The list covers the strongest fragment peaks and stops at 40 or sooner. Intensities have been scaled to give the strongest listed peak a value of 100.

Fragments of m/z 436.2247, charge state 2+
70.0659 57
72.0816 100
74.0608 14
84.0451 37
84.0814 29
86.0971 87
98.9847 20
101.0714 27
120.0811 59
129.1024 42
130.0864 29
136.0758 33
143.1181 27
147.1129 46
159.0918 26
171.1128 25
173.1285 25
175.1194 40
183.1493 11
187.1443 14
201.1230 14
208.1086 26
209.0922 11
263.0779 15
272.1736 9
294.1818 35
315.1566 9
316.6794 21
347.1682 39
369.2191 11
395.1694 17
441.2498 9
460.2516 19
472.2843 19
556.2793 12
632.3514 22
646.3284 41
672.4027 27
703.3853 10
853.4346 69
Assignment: QPWLGDR
Chance of being right: 0.98
Calculated mass: 870.4348 Da
Error: +0.1 ppm
Bond coverage: 4 of 6
Protein match: alpha-L-rhamnosidase (BKM63_19730, A0A1J7CF70)
Protein positions: 502-508
Protein's organism: Flavobacterium johnsoniae
Precursor neutral mass: 870.435 Da
Peaks accounted for: 86.0971 = immonium L/I; 70.0659 = immonium P; 646.3284 = y5; 175.1194 = y1; 347.1682 = y3; 84.0451 = immonium Q-NH3; 101.0714 = a1; 208.1086 = b2-H2O; 159.0918 = immonium W; 460.2516 = y4; 395.1694 = b3-NH3; 209.0922 = b2-NH3; 315.1566 = y5-NH3 2+

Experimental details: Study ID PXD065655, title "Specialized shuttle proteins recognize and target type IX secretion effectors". In terms of species, the sample is from Flavobacterium johnsoniae. Sample conditions: strain: CJ1827 (streptomycin-resistant derivative of ATCC 17061); material: cell lysate; medium: Casitone Yeast Extract (CYE); extract: anti-GFP co-immunoprecipitation after DSSO cross-linking. Digestion: trypsin. Mass spectrometer: Q Exactive Plus. Multiply charged fragments may be listed at their singly charged m/z, since the data were charge-deconvoluted.